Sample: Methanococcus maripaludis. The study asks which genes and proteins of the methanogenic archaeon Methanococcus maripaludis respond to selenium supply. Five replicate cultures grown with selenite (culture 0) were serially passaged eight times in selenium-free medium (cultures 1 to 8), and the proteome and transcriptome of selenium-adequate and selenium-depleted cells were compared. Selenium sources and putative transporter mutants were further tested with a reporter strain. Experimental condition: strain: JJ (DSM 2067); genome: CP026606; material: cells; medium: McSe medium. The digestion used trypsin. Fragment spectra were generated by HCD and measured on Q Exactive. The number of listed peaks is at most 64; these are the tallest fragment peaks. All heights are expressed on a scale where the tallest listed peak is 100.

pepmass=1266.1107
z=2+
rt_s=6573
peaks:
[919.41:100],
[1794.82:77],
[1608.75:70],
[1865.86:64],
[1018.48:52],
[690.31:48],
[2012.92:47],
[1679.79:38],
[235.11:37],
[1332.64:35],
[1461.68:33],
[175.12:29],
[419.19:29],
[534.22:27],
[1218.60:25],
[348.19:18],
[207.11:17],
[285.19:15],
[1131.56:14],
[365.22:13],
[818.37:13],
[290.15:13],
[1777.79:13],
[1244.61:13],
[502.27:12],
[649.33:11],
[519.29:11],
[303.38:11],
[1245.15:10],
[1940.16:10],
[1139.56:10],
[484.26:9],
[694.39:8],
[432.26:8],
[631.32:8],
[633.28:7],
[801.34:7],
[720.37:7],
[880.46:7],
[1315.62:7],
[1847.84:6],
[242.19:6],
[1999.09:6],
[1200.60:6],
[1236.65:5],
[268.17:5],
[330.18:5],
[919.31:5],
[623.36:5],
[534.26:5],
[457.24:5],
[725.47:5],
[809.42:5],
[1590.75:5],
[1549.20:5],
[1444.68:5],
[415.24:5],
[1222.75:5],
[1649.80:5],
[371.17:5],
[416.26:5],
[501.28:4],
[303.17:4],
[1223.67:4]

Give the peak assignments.
175.12 y1 | 290.15 y2 | 419.19 y3 | 534.22 y4 | 633.28 y5 | 690.31 y6 | 818.37 y7 | 919.41 y8 | 1018.48 y9 | 1131.56 y10 | 1218.60 y11 | 1332.64 y12 | 1461.68 y13 | 1608.75 y14 | 1679.79 y15 | 1794.82 y16 | 1865.86 y17 | 2012.92 y18 | 235.11 b2 | 348.19 b3 | 519.29 b4 | 801.34 y7-NH3 | 1315.62 y12-NH3 | 1590.75 y14-H2O | 1777.79 y16-NH3 | 1847.84 y17-H2O | 330.18 b3-H2O | 501.28 b4-H2O | 502.27 b4-NH3 | 649.33 b5-NH3 | 720.37 b6-NH3 | 207.11 a2 | 285.19 internal-LK[Carbamyl] | 432.26 internal-FLK[Carbamyl]

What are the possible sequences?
{"SFLK[Carbamyl]FADAFENSIVTQGVDEDR": "90%"}

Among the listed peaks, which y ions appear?
y1, y2, y3, y4, y5, y6, y7, y8, y9, y10, y11, y12, y13, y14, y15, y16, y17 and y18.

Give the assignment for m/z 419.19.
mz=419.19; ion=y3; description=the last 3 residues (EDR), charge 1+

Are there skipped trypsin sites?
Count: 0.